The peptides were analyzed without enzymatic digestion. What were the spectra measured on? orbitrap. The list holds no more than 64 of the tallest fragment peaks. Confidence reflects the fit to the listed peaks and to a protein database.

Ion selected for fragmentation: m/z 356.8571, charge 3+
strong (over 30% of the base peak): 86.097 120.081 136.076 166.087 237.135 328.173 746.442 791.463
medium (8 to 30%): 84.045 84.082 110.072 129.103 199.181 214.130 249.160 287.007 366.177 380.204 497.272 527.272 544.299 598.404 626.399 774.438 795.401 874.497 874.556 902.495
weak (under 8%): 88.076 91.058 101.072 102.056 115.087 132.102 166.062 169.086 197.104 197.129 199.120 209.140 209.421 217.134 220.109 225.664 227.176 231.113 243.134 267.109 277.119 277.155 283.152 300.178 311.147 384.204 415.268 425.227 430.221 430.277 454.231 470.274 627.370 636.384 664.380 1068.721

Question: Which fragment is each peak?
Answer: 132.102 [y1]; 497.272 [y4]; 214.130 [b2]; 328.173 [b3]; 425.227 [b4]; 243.134 [y2-H2O]; 197.104 [b2-NH3]; 311.147 [b3-NH3]; 300.178 [a3]; 366.177 [internal VHE]; 384.204 [internal FVH]; 84.045 [imm. E-H2O]; 86.097 [imm. L/I]; 102.056 [imm. E]; 110.072 [imm. H]; 120.081 [imm. F]

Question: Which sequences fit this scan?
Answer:
1) GRNPFVHEL - almost certain, 99%

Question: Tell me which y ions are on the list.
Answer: y1 and y4.

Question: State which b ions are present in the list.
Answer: b2, b3 and b4.